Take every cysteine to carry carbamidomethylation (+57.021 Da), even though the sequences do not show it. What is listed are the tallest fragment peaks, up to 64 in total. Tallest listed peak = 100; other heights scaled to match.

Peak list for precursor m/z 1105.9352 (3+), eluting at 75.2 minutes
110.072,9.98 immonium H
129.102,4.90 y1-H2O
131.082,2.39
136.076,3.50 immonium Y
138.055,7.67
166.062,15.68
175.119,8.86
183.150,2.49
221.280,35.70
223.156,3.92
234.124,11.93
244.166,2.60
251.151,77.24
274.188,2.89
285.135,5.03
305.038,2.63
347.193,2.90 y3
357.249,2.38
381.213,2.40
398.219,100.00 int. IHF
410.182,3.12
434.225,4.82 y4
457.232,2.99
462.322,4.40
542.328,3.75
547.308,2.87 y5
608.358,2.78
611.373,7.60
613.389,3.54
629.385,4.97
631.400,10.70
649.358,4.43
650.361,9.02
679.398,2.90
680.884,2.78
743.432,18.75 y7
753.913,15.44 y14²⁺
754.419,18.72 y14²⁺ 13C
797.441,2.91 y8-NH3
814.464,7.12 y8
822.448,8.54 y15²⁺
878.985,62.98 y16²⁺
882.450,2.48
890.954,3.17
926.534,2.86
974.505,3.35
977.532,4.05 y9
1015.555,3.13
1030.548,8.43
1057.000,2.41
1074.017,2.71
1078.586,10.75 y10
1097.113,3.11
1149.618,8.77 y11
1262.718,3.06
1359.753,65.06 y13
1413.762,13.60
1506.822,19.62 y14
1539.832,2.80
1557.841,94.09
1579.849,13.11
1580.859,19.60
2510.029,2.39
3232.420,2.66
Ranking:
  LTEFQTNLVPYPRIHFPLATYAPVISAEK (confidence 90%)
Mods: none | Calculated monoisotopic mass: 3314.7703 Da | Share of listed intensity explained: 46% | Observed mass: 3314.784 Da | Order not fixed by the main ion series: L1-R13, P17-L18, P23-V24, A27-K29

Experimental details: The biological material was derived from Homo sapiens. Conditions of this sample: material: kidney tissue; method: LC-MS/MS, Q Exactive HF. Note that fragmentation was by HCD.